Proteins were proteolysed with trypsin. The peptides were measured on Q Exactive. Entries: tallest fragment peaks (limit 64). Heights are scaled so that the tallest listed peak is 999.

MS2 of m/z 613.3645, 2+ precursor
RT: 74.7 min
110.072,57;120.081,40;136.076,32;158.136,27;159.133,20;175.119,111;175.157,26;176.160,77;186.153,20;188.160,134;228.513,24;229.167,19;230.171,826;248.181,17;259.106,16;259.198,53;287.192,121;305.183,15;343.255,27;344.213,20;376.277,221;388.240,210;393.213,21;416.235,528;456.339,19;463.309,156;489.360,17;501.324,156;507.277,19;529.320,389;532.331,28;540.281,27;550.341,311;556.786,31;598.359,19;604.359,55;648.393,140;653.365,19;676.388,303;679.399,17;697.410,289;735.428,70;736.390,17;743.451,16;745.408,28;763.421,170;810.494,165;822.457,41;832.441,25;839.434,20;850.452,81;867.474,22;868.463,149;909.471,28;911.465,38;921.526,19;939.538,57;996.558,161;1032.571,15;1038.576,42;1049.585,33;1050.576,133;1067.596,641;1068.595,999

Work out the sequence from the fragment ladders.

Precursor m/z = 613.3645, charge = 2+, neutral mass = 1224.714 Da.

The y-ion series, read from the C-terminus, with a start of 19.018 (water plus a proton):
y1 376.277: +357.259 = K(+229.16)
y2 463.309: +87.032 = S
y3 550.341: +87.032 = S
y4 697.410: +147.069 = F
y5 810.494: +113.084 = L/I
y6 939.538: +129.044 = E
Taking the last y ion from MH+ leaves 286.18 = G with the terminal +229.16

The b ladder begins at 1.007 (a proton) and is read from the N-terminus:
b1 287.192: +286.185 = G with the terminal +229.16
b2 416.235: +129.043 = E
b3 529.320: +113.085 = L/I
b4 676.388: +147.068 = F
b5 763.421: +87.033 = S
b6 850.452: +87.031 = S
Gap from the last b ion to MH+ - H2O: 357.26 = K(+229.16)

(+229.16)-GELFSSK(+229.16), calculated mass 1224.712 Da, is the peptide that was matched. Note that the steps do not separate L from I.

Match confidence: confident
Fragment assignments: 230.17 cleaved tag, 416.24 b2, 529.32 b3, 550.34 y3, 676.39 b4, 697.41 y4, 376.28 y1, 388.24 a2, 763.42 b5, 810.49 y5, 463.31 y2, 501.32 a3, 648.39 a4, 287.19 b1, 850.45 b6, 735.43 a5, 939.54 y6, 604.36 parent-H2O(2+), 259.20 a1, 822.46 a6, 120.08 imm. F, 532.33 y3-H2O, 745.41 b5-H2O, 832.44 b6-H2O, 921.53 y6-H2O, 679.40 y4-H2O